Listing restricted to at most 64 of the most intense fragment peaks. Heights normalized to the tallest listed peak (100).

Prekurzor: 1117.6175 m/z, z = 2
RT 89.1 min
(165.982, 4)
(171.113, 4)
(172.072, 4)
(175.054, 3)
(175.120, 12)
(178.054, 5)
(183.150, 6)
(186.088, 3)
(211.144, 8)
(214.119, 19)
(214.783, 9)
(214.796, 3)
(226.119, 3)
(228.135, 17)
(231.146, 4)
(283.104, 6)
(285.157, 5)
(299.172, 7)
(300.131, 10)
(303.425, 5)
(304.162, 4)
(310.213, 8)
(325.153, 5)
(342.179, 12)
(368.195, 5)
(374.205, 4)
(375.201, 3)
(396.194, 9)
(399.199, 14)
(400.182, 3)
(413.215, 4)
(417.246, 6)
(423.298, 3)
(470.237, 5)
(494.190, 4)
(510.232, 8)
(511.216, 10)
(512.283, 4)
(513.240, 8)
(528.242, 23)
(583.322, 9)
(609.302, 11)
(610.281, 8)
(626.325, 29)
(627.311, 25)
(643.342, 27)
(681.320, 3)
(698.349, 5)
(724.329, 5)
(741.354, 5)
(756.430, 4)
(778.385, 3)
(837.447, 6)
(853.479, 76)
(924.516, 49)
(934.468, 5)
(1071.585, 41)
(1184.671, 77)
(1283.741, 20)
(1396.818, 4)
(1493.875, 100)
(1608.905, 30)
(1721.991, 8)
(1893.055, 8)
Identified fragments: internal-GN (172.072), y(1) (175.120), internal-PL-CO (183.150), internal-QG (186.088), internal-PL (211.144), b(2) (214.119), internal-VQ (228.135), internal-VQG (285.157), internal-QGN (300.131), y(2) (304.162), internal-PLV (310.213), b(3)-NH3 (325.153), b(3) (342.179), b(4) (399.199), internal-GNLD (400.182), internal-QGNL (413.215), y(3) (417.246), internal-PLVL (423.298), b(5) (513.240), b(6)-NH3 (609.302), b(6) (626.325), y(5) (643.342), b(7)-NH3 (724.329), b(7) (741.354), y(6) (756.430), y(7) (853.479), y(8) (924.516), b(9)-NH3 (934.468), y(9) (1071.585), y(10) (1184.671), y(11) (1283.741), y(12) (1396.818), y(13) (1493.875), y(14) (1608.905), y(15) (1721.991), y(17) (1893.055)
Leading candidate: (carb)-AVQGNLDPLVLFAPLPEIER
Reliability: moderate
Precursor neutral mass: 2233.220 Da

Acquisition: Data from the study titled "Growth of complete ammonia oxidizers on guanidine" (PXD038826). Source species: Candidatus Nitrospira inopinata. The proteins were cleaved with trypsin. Measured on Q Exactive HF (HCD).